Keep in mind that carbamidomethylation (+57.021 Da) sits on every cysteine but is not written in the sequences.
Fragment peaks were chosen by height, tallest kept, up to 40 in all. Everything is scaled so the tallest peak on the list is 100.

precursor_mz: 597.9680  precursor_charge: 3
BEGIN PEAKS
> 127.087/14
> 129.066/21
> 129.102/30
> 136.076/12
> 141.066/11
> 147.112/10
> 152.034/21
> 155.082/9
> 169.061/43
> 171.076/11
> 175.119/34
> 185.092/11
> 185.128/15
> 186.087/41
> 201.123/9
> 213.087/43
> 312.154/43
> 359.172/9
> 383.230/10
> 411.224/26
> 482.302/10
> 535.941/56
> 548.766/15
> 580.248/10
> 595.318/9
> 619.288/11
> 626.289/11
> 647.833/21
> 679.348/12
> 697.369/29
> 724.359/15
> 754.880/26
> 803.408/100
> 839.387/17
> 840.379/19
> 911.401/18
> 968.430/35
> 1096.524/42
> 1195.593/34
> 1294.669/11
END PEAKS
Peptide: GQPDVVVKEDEEYKR picked at isotope +1 (very likely)
PTMs: none
Calculated mass: 1789.8846 Da
Explained intensity: 72%
Observed mass: 1790.882 Da (M+1 peak)
Order not fixed by the main ion series: G1-Q2, E12-K14
Identified fragments: 175.119 is y1+; 595.318 is y4+; 724.359 is y5+; 839.387 is y6+; 968.430 is y7+; 1096.524 is y8+; 548.766 is y8++; 1195.593 is y9+; 1294.669 is y10+; 647.833 is y10++; 697.369 is y11++; 754.880 is y12++; 803.408 is y13++; 535.941 is y13+++; 186.087 is b2+; 169.061 is b2-NH3+; 185.092 is internal PD-CO; 213.087 is internal PD; 312.154 is internal PDV; 411.224 is internal PDVV; 136.076 is imm Y

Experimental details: The sample was taken from Homo sapiens. Recorded for this sample: material: lung tissue; clinical group: lung adenocarcinoma tumor; method: nanoLC-MS/MS, Q Exactive Plus, data-dependent, label-free. Digestion of the proteins employed trypsin. Fragmentation technique: HCD.